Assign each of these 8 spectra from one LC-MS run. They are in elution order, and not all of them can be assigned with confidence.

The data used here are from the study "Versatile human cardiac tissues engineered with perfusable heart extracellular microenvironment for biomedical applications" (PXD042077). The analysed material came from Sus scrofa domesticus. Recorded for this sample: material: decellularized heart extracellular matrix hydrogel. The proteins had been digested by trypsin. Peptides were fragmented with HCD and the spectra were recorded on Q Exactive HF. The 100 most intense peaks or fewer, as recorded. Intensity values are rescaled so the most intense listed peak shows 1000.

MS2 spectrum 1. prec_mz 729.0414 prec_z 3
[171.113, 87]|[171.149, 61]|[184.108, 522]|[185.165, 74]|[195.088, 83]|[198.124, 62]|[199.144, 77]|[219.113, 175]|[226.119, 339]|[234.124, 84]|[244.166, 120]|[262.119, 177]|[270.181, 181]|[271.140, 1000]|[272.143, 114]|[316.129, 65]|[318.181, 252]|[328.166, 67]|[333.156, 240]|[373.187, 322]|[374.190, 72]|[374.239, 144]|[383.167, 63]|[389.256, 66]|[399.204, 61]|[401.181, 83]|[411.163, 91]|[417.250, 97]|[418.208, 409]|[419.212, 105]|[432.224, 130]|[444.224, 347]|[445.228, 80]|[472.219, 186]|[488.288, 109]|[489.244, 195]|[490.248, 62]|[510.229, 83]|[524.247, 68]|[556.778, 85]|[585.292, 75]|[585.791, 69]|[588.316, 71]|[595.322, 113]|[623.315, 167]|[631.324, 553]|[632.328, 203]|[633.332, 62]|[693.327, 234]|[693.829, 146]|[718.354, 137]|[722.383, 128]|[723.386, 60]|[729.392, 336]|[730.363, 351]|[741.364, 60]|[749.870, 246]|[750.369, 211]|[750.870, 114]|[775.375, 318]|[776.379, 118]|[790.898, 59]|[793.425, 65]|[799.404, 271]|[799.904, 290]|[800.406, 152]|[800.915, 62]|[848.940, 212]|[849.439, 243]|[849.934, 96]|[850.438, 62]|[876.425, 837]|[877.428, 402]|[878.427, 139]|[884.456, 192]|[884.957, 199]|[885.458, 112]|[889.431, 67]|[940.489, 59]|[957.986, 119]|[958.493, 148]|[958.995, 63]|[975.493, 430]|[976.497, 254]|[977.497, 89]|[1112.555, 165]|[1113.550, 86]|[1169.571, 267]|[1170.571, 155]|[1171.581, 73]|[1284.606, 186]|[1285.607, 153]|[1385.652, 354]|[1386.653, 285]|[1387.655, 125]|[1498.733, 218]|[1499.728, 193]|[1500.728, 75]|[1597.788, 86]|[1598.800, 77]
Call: (cam)-VNFAVVITDGHVTGSPC(cam)GGIK
P(correct): 0.70
Competing matches: none close
Measured neutral mass: 2184.102 Da
Ion assignments:
mz,ion
171.113,internal-AV
171.149,internal-VV-CO
195.088,internal-GH
199.144,internal-VV
219.113,internal-FA
234.124,internal-NF-CO
262.119,internal-NF
270.181,internal-AVV
271.140,b2
272.143,b2 13C
318.181,internal-FAV
333.156,internal-NFA
374.239,y4
401.181,b3-NH3
411.163,internal-TDGH
417.250,internal-FAVV
418.208,b3
419.212,b3 13C
432.224,internal-NFAV
472.219,b4-NH3
489.244,b4
490.248,b4 13C
556.778,y11^2
585.292,y12^2
585.791,y12^2 13C
588.316,b5
631.324,y6
632.328,y6 13C
633.332,y6 13C2
693.327,y14^2
693.829,y14^2 13C
718.354,y7
741.364,y15-NH3^2
749.870,y15^2
750.369,y15^2 13C
750.870,y15^2 13C2
775.375,y8
776.379,y8 13C
790.898,y16-NH3^2
799.404,y16^2
799.904,y16^2 13C
800.406,y16^2 13C2
848.940,y17^2
849.439,y17^2 13C
849.934,y17^2 13C2
850.438,y17^2 13C3
876.425,y9
877.428,y9 13C
878.427,y9 13C2
884.456,y18^2
884.957,y18^2 13C
885.458,y18^2 13C2
957.986,y19^2
958.493,y19^2 13C
958.995,y19^2 13C2
975.493,y10
976.497,y10 13C
977.497,y10 13C2
1112.555,y11
1113.550,y11 13C
1169.571,y12
1170.571,y12 13C
1171.581,y12 13C2
1284.606,y13
1285.607,y13 13C
1385.652,y14
1386.653,y14 13C
1387.655,y14 13C2
1498.733,y15
1499.728,y15 13C
1500.728,y15 13C2
1597.788,y16
1598.800,y16 13C

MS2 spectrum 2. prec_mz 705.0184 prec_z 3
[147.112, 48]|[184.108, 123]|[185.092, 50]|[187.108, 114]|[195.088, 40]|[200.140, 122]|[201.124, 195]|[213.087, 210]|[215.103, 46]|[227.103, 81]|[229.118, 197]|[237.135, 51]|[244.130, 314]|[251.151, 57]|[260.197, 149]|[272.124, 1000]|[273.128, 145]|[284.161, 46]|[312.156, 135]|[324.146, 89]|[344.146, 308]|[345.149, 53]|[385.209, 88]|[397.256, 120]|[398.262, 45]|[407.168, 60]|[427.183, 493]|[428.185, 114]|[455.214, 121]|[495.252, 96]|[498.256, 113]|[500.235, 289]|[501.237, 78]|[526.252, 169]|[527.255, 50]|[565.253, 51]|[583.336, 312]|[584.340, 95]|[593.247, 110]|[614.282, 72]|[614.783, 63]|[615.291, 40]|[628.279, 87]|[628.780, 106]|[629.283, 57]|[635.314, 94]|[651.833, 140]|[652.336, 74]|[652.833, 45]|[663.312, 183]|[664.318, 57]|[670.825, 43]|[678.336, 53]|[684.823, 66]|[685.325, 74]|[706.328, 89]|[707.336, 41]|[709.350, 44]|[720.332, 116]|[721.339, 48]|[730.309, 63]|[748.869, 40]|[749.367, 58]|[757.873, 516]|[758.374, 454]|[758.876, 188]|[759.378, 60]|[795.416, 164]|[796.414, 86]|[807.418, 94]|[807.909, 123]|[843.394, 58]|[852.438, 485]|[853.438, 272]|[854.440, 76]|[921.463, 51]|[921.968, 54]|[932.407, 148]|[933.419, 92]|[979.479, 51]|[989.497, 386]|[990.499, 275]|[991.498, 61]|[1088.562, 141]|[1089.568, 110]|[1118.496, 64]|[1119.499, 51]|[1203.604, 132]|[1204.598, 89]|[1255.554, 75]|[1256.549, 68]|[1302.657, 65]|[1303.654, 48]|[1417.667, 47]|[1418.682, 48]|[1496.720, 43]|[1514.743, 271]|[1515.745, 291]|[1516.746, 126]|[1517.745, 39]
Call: (cam)-VDIDVPDVDVHGPDWHLK
P(correct): 0.85
Competing matches: none close
Monoisotopic mass: 2112.0276 Da
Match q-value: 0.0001
Measured neutral mass: 2112.033 Da
Ion assignments:
mz,ion
147.112,y1
185.092,internal-PD-CO
187.108,internal-DV-CO
195.088,internal-HG
201.124,internal-DI-CO
213.087,internal-PD
215.103,internal-DV
229.118,internal-DI
237.135,internal-VH
244.130,a2
251.151,internal-HL
260.197,y2
272.124,b2
273.128,b2 13C
312.156,internal-DVP
324.146,internal-WH
344.146,internal-DID
345.149,internal-DID 13C
385.209,b3
397.256,y3
398.262,y3 13C
407.168,internal-HGPD
427.183,internal-DVPD
428.185,internal-DVPD 13C
495.252,y8^2
500.235,b4
501.237,b4 13C
526.252,internal-PDVDV
527.255,internal-PDVDV 13C
583.336,y4
584.340,y4 13C
651.833,y11^2
652.336,y11^2 13C
652.833,y11^2 13C2
663.312,internal-PDVDVH
664.318,internal-PDVDVH 13C
709.350,y12^2
748.869,y13-H2O^2
749.367,y13-NH3^2
757.873,y13^2
758.374,y13^2 13C
758.876,y13^2 13C2
759.378,y13^2 13C3
795.416,y6
796.414,y6 13C
852.438,y7
853.438,y7 13C
854.440,y7 13C2
921.463,y16^2
921.968,y16^2 13C
989.497,y8
990.499,y8 13C
991.498,y8 13C2
1088.562,y9
1089.568,y9 13C
1302.657,y11
1303.654,y11 13C
1496.720,y13-H2O
1514.743,y13
1515.745,y13 13C
1516.746,y13 13C2
1517.745,y13 13C3

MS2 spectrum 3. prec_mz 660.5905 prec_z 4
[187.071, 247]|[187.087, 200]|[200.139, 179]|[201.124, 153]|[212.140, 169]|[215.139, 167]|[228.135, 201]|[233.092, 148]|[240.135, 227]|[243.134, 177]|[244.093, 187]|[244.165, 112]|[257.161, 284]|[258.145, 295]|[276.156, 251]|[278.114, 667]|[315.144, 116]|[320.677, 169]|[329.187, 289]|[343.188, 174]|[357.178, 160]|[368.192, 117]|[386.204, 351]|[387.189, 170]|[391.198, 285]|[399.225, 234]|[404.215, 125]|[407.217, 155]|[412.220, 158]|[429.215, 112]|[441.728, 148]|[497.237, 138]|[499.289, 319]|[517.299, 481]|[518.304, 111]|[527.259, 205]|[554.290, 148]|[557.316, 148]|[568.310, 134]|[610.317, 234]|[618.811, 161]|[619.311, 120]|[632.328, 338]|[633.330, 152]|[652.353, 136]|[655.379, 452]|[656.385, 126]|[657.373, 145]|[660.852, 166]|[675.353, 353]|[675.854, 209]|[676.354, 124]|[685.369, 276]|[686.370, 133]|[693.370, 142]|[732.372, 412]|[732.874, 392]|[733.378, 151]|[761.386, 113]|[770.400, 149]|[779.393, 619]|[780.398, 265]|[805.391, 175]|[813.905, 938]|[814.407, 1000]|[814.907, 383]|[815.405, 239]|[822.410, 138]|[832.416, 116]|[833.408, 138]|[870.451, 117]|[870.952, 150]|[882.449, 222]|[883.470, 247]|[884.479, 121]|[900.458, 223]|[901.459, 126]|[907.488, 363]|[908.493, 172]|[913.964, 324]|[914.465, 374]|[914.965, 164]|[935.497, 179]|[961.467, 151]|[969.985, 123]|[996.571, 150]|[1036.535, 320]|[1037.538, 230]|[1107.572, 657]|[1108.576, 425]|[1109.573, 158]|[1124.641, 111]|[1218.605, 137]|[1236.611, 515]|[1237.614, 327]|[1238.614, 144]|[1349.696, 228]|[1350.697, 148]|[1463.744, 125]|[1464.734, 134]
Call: (cam)-AKELWQSIYNLEAEKFDLQEK
P(correct): 0.45
Competing matches: AK(cam)ELWQSIYNLEAEKFDLQEK, 0.15
Measured neutral mass: 2638.333 Da
Ion assignments, assuming the first:
mz,ion
200.139,internal-NL-CO
201.124,internal-SI
215.139,internal-EL-CO
228.135,internal-NL
240.135,b2-NH3
243.134,internal-EL
257.161,b2
258.145,y2-H2O
276.156,y2
278.114,internal-YN
315.144,internal-WQ
343.188,b5^2
357.178,internal-NLE
368.192,b3-H2O
386.204,b3
387.189,y3-NH3
391.198,internal-IYN
404.215,y3
407.217,b6^2
429.215,internal-ELW
441.728,b7-H2O^2
499.289,b4
517.299,y4
518.304,y4 13C
554.290,y9^2
618.811,y10^2
619.311,y10^2 13C
632.328,y5
633.330,y5 13C
657.373,a5
675.353,y11^2
675.854,y11^2 13C
676.354,y11^2 13C2
685.369,b5
686.370,b5 13C
693.370,b11-H2O^2
732.372,y12^2
732.874,y12^2 13C
733.378,y12^2 13C2
761.386,y6-H2O
779.393,y6
780.398,y6 13C
805.391,y13-NH3^2
813.905,y13^2
814.407,y13^2 13C
814.907,y13^2 13C2
815.405,y13^2 13C3
870.451,y14^2
870.952,y14^2 13C
882.449,b7-H2O
900.458,b7
901.459,b7 13C
907.488,y7
908.493,y7 13C
913.964,y15^2
914.465,y15^2 13C
914.965,y15^2 13C2
1036.535,y8
1037.538,y8 13C
1107.572,y9
1108.576,y9 13C
1109.573,y9 13C2
1218.605,y10-H2O
1236.611,y10
1237.614,y10 13C
1238.614,y10 13C2
1349.696,y11
1350.697,y11 13C
1463.744,y12

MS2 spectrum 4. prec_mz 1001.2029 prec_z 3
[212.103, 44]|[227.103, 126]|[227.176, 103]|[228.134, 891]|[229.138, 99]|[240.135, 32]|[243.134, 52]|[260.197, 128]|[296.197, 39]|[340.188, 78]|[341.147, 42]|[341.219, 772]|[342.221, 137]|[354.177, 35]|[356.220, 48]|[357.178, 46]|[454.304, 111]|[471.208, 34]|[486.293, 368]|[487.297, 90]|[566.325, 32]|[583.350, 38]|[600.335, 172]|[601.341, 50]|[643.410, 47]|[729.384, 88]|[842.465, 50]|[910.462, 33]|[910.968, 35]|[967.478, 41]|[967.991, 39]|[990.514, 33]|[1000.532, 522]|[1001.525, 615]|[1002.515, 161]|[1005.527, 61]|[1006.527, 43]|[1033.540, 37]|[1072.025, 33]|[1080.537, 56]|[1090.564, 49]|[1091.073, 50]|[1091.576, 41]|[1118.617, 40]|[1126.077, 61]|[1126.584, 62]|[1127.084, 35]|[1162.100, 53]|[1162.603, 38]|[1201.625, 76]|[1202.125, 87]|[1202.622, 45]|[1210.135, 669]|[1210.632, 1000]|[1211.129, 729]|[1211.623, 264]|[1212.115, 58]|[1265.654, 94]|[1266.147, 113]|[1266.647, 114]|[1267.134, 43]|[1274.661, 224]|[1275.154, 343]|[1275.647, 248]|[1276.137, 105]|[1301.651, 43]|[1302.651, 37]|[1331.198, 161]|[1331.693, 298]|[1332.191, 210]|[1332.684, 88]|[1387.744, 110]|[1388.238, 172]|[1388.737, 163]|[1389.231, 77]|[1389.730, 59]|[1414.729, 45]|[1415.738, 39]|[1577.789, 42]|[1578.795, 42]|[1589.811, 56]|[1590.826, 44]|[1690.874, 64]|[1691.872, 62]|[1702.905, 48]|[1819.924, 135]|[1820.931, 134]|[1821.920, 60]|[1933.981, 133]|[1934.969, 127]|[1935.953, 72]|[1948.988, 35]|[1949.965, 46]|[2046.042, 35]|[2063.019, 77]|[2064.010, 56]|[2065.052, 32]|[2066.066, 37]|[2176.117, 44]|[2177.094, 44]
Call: (cam)-GLLIEPAANSYLLAERDIYLENPEIK
P(correct): 0.70
Competing matches: none close
Measured neutral mass: 3000.587 Da
Ion assignments:
mz,ion
212.103,internal-NP
227.103,internal-EP
227.176,internal-LL
228.134,b2
229.138,b2 13C
240.135,internal-PAA
243.134,internal-IE
260.197,y2
340.188,internal-IEP
341.147,internal-ENP
341.219,b3
342.221,b3 13C
354.177,internal-PAAN
356.220,internal-LIE
357.178,internal-LEN
454.304,b4
486.293,y4
487.297,y4 13C
583.350,b5
600.335,y5
601.341,y5 13C
729.384,y6
842.465,y7
990.514,b18-NH3^2
1005.527,y8
1006.527,y8 13C
1033.540,y17^2
1090.564,y18^2
1091.073,y18^2 13C
1091.576,y18^2 13C2
1118.617,y9
1126.077,y19^2
1126.584,y19^2 13C
1127.084,y19^2 13C2
1201.625,b21^2
1202.125,b21^2 13C
1202.622,b21^2 13C2
1210.135,y21^2
1210.632,y21^2 13C
1211.129,y21^2 13C2
1211.623,y21^2 13C3
1265.654,y22-H2O^2
1266.147,y22-H2O^2 13C
1266.647,y22-H2O^2 13C2
1274.661,y22^2
1275.154,y22^2 13C
1275.647,y22^2 13C2
1276.137,y22^2 13C3
1331.198,y23^2
1331.693,y23^2 13C
1332.191,y23^2 13C2
1332.684,y23^2 13C3
1387.744,y24^2
1388.238,y24^2 13C
1388.737,y24^2 13C2
1389.231,y24^2 13C3
1589.811,y13
1590.826,y13 13C
1702.905,y14

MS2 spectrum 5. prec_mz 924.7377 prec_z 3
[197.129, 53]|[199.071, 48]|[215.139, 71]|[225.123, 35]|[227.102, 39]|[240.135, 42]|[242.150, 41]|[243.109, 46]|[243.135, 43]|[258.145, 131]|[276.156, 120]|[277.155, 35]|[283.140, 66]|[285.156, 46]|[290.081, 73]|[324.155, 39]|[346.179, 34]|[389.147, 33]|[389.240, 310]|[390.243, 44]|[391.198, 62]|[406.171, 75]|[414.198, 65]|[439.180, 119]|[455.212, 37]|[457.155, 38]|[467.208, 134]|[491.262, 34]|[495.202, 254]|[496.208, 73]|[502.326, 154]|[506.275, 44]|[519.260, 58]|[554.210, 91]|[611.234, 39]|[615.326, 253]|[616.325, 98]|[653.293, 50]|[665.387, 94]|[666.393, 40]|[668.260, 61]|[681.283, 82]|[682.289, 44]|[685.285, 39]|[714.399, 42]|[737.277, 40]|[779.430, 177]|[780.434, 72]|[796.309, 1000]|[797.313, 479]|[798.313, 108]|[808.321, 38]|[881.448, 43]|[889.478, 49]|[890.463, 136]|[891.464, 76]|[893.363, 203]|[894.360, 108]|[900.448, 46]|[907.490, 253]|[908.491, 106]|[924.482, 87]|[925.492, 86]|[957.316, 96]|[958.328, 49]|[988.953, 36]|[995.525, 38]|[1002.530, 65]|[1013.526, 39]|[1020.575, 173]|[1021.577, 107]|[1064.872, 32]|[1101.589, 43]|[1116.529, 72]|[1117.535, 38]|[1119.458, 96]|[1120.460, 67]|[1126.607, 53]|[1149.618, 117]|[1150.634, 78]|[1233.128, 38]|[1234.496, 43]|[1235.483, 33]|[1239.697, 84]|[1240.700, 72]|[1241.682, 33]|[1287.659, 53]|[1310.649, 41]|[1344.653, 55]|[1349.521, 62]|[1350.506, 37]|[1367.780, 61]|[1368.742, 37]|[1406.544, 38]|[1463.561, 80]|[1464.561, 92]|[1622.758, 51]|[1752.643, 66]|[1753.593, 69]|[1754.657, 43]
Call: C(pyrocam)TLHWDPPEDDGGC(cam)EIQNYILEK
P(correct): 0.70
Competing matches: none close
Measured neutral mass: 2771.191 Da
Ion assignments:
mz,ion
197.129,internal-TL-H2O
215.139,internal-TL
225.123,internal-EI-H2O
227.102,internal-PE
242.150,internal-IQ
243.109,internal-QN
243.135,internal-EI
258.145,y2-H2O
276.156,y2
277.155,internal-YI
290.081,internal-C(cam)E
324.155,internal-PPE
389.240,y3
390.243,internal-YIL
391.198,internal-NYI
406.171,internal-QNY
457.155,internal-PEDD
467.208,a4
495.202,b4
496.208,b4 13C
502.326,y4
519.260,internal-IQNY
554.210,internal-PPEDD
611.234,internal-PPEDDG
665.387,y5
666.393,y5 13C
681.283,b5
682.289,b5 13C
779.430,y6
780.434,y6 13C
796.309,b6
797.313,b6 13C
798.313,b6 13C2
889.478,y7-H2O
890.463,y7-NH3
891.464,y7-NH3 13C
893.363,b7
894.360,b7 13C
907.490,y7
908.491,y7 13C
988.953,y17^2
1020.575,y8
1021.577,y8 13C
1119.458,b9
1120.460,b9 13C
1149.618,y9
1349.521,b11
1406.544,b12
1463.561,b13
1464.561,b13 13C
1752.643,b15

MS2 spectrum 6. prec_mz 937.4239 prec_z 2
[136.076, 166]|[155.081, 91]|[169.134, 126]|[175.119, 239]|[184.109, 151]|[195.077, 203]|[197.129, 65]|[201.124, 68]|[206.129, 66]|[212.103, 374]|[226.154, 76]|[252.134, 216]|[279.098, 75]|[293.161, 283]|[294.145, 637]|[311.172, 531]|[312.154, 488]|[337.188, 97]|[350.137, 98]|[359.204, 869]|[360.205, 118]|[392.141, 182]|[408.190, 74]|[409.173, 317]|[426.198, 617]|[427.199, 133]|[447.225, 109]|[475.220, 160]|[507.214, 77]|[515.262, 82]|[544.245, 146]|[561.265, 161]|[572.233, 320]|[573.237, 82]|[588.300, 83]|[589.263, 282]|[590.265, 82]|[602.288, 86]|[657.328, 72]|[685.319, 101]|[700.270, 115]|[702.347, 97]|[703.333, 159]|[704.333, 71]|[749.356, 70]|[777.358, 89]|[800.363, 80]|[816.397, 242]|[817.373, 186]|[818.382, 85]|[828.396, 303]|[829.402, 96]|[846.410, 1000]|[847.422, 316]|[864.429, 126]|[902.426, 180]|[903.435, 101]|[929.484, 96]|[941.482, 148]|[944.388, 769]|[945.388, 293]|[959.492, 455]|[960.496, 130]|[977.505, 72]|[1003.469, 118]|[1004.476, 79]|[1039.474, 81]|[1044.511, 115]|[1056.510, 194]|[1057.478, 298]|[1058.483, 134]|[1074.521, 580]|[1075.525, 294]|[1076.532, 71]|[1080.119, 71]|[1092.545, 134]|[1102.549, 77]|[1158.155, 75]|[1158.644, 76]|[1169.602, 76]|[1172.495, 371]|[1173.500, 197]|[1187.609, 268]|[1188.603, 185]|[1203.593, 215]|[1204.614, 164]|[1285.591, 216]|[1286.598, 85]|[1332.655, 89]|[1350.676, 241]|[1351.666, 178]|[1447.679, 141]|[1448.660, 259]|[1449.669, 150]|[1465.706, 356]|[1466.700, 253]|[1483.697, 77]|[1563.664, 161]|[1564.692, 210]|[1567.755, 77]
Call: NPVDYIDLPFSSS(ph)PSR
P(correct): 0.90
Competing matches: NPVDYIDLPFSS(ph)SPSR, 0.05
Monoisotopic mass: 1872.8295 Da
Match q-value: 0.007
Measured neutral mass: 1872.833 Da
Ion assignments, assuming the first:
mz,ion
136.076,Imm-Y
169.134,internal-PV-CO
175.119,y1
184.109,a2
195.077,b2-NH3
197.129,internal-PV
212.103,b2
279.098,internal-DY
293.161,b3-H2O
294.145,b3-NH3
311.172,b3
312.154,internal-PVD
359.204,y3
360.205,y3 13C
408.190,b4-H2O
409.173,b4-NH3
426.198,b4
427.199,b4 13C
475.220,internal-PVDY
515.262,y5-H3PO4
561.265,a5
572.233,b5-NH3
573.237,b5-NH3 13C
588.300,internal-PVDYI
589.263,b5
590.265,b5 13C
602.288,y6-H3PO4
685.319,b6-NH3
700.270,y6
702.347,b6
703.333,internal-PVDYID
704.333,internal-PVDYID 13C
749.356,y7-H3PO4
817.373,b7
818.382,b7 13C
846.410,y8-H3PO4
944.388,y8
945.388,y8 13C
959.492,y9-H3PO4
960.496,y9-H3PO4 13C
1039.474,y9-H2O
1057.478,y9
1058.483,y9 13C
1074.521,y10-H3PO4
1075.525,y10-H3PO4 13C
1076.532,y10-H3PO4 13C2
1172.495,y10
1173.500,y10 13C
1187.609,y11-H3PO4
1188.603,y11-H3PO4 13C
1285.591,y11
1286.598,y11 13C
1350.676,y12-H3PO4
1448.660,y12
1449.669,y12 13C
1465.706,y13-H3PO4
1466.700,y13-H3PO4 13C
1563.664,y13

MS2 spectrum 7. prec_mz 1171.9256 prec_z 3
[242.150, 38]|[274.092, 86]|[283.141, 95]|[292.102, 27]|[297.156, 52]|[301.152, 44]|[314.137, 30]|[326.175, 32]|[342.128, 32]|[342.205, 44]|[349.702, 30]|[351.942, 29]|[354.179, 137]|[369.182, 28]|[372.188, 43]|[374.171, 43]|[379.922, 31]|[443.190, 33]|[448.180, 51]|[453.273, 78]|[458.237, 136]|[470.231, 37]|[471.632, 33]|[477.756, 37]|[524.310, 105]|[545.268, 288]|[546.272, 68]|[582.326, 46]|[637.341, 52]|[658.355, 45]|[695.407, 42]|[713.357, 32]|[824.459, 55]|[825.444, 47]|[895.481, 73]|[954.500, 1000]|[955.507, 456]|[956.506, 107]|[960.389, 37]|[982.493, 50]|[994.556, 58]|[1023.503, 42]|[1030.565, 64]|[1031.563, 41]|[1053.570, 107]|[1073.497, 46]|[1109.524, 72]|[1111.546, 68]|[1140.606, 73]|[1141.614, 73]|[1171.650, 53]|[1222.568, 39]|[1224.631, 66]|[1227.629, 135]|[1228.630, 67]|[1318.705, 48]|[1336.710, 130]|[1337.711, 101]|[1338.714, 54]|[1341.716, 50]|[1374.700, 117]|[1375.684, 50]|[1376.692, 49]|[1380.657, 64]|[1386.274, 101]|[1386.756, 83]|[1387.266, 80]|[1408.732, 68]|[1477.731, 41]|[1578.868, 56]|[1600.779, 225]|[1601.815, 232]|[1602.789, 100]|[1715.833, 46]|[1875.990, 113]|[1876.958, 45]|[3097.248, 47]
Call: (cam)-AATAPLLEAVDNLSAFASNPEFSSVPAQISPEGR
P(correct): 0.70
Competing matches: none close
Measured neutral mass: 3512.755 Da
Ion assignments:
mz,ion
242.150,internal-QI
283.141,b3-H2O
297.156,internal-PAQ
301.152,b3
314.137,internal-SPE
354.179,b4-H2O
372.188,b4
374.171,internal-PEF
453.273,internal-PLLE
458.237,y4
477.756,y9^2
524.310,internal-PLLEA
545.268,y5
546.272,y5 13C
582.326,b6
658.355,y6
695.407,b7
824.459,b8
895.481,b9
954.500,y9
955.507,y9 13C
956.506,y9 13C2
994.556,b10
1053.570,y10
1140.606,y11
1141.614,y11 13C
1227.629,y12
1228.630,y12 13C
1318.705,b13-H2O
1336.710,b13
1337.711,b13 13C
1338.714,b13 13C2
1374.700,y13
1477.731,b15-NH3
1600.779,y15

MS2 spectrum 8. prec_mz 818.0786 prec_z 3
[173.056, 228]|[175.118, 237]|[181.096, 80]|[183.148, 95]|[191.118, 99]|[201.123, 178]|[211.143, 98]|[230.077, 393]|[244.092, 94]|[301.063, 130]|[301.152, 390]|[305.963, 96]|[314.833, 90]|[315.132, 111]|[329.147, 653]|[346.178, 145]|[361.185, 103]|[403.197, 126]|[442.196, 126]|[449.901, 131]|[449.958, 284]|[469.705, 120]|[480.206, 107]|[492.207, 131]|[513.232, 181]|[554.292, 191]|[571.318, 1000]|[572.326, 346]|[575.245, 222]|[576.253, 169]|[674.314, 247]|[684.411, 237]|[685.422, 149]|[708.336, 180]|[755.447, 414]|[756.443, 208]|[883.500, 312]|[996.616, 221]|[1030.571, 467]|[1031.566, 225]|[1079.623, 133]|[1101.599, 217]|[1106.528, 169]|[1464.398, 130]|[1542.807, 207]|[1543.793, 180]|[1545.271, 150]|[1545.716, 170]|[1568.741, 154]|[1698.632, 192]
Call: (carb)-EGVYTVFAPTNEAFQALPLGER
P(correct): 0.90
Competing matches: none close
Monoisotopic mass: 2451.2070 Da
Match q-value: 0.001
Measured neutral mass: 2451.214 Da
Ion assignments:
mz,ion
173.056,b1
175.118,y1
181.096,y3^2
183.148,internal-LP-CO
201.123,internal-TV
211.143,internal-LP
230.077,b2
244.092,internal-NE
301.152,a3
315.132,internal-NEA
329.147,b3
361.185,y3
442.196,internal-PTNE
492.207,b4
513.232,internal-PTNEA
554.292,y5-NH3
571.318,y5
572.326,y5 13C
575.245,b5-H2O
576.253,b5-H2O 13C
674.314,b6-H2O
684.411,y6
755.447,y7
756.443,y7 13C
883.500,y8
1030.571,y9
1031.566,y9 13C
1101.599,y10
1542.807,y14